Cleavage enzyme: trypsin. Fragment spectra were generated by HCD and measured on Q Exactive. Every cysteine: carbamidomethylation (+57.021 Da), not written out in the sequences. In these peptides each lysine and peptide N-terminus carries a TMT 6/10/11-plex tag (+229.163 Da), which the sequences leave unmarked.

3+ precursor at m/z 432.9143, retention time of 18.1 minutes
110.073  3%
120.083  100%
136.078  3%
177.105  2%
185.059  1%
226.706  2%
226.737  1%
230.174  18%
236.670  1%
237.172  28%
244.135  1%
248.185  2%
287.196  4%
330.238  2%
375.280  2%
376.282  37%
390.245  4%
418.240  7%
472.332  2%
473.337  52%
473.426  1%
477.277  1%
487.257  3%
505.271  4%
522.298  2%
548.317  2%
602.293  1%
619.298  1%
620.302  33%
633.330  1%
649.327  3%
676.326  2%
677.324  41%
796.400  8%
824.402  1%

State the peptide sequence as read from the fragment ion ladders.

The precursor, m/z 432.9143 with charge state 3+, has neutral mass 1295.721 Da.

b ions: N-terminus first, starting mass one proton (1.007):
b1 287.196: +286.189 = G with the terminal +229.16
b2 418.240: +131.044 = M
b3 505.271: +87.031 = S
b4 620.302: +115.031 = D
b5 677.324: +57.022 = G
b6 824.402: +147.078 = F
From the final b ion to the whole peptide (MH+ minus water): 454.32 = a gap (could be K(+229.16) + P, in either order)

Combined: GMSDGF[454.32]. These steps give only the mass of each gap.

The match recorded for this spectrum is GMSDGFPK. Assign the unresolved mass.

- PK[TMT6plex]: calculated 454.311, observed 454.32
The whole peptide comes to 1295.695 Da, against 1295.721 measured.

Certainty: very strong
Assigned peaks: imm(F) 120.083 | y2 473.337 | b5 677.324 | y1 376.282 | b4 620.302 | y2^2 237.172 | intact tag 230.174 | a6 796.400 | b2 418.240 | b3 505.271 | a2 390.245 | b1 287.196 | a5 649.327 | b3-18 487.257 | b4-18 602.293 | b6 824.402 | a3 477.277